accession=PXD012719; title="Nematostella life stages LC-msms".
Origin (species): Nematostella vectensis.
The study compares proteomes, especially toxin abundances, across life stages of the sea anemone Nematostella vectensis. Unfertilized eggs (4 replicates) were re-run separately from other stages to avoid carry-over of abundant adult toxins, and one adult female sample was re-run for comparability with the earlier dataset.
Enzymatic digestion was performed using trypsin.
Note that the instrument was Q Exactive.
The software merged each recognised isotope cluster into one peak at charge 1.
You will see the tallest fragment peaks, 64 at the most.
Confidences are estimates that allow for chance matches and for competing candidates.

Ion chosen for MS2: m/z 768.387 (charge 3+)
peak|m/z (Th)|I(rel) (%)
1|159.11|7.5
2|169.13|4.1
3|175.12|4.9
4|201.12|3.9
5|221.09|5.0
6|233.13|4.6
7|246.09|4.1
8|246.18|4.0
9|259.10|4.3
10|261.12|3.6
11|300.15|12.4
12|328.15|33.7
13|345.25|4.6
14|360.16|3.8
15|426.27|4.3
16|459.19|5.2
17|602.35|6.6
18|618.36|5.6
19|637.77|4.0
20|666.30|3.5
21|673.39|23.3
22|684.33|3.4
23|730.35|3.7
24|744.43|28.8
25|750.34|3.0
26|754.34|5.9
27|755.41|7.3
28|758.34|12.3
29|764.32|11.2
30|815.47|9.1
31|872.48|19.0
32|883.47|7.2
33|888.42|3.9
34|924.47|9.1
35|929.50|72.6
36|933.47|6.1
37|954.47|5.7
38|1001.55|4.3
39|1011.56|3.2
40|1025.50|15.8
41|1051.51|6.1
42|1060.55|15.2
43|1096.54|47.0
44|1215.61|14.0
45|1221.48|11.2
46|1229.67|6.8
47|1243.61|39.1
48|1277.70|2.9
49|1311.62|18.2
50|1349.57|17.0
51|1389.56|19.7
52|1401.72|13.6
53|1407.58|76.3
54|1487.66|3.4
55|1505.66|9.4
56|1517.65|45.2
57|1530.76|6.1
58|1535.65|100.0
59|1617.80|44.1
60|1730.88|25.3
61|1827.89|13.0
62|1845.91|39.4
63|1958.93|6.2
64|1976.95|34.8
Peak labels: 246.18 (y2), 345.25 (y3), 602.35 (y5), 673.39 (y6), 744.43 (y7), 872.48 (y9), 929.50 (y10), 1060.55 (y11), 221.09 (b2), 758.34 (b7), 954.47 (b9), 1025.50 (b10), 1096.54 (b11), 1243.61 (b12), 730.35 (a7), 1215.61 (a12), 246.09 (internal MGG)
Best candidate: YGASELHPVAAFMGGAAAQEVVK
Posterior probability: 99%
Other possibilities: none in contention
Modifications: none
Elemental formula: C103H159N27O31S
Explained intensity: 32%
Organism: Nematostella vectensis
Precursor neutral mass: 2302.139 Da
Residues whose order the peaks leave open: Y1-G2, A3-H7, P8-V9, G15-A16, Q19-E20, V22-K23